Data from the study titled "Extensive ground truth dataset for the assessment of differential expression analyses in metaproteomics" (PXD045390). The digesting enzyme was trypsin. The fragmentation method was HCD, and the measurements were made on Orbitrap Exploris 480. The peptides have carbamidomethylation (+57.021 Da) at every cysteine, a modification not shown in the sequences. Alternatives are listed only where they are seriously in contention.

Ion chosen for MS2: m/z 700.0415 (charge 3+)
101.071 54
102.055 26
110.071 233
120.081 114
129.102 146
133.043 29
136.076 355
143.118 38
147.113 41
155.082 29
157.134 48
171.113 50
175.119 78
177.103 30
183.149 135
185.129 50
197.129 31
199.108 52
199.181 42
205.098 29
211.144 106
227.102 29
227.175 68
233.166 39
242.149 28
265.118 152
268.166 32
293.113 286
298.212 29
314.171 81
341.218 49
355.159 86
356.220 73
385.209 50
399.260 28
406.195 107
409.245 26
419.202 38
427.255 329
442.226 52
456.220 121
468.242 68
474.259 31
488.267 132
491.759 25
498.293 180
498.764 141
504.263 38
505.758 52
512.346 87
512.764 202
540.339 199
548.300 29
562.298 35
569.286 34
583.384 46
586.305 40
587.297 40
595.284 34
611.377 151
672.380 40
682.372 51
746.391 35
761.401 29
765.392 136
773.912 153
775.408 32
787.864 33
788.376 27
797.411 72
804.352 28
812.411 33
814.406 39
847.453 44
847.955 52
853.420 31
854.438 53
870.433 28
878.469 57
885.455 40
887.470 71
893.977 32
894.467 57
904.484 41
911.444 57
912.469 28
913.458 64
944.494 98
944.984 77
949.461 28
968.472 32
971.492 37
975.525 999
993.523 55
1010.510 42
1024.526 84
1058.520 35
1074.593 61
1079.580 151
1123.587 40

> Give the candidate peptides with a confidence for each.
1) LPTGYIQNHVPLGLYQER (confidence 0.99)

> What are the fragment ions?
- 975.53: y8
- 136.08: immonium Y
- 110.07: immonium H
- 512.76: b9 2+
- 765.39: y6
- 183.15: a2
- 488.27: y8 2+
- 211.14: b2
- 944.49: y16 2+
- 1024.53: b9
- 175.12: y1
- 887.47: b8
- 1074.59: y9
- 878.47: y7
- 101.07: immonium Q
- 1123.59: b10
- 885.46: y15-NH3 2+
- 562.30: b10 2+
- 595.28: y4
- 268.17: int. PLG
- 775.41: y13-NH3 2+
- 893.98: y15 2+
- 870.43: b8-NH3
- 102.06: immonium E

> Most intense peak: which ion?
You are looking at y8 at m/z 975.525, which corresponds to the last 8 residues (PLGLYQER), charge 1+.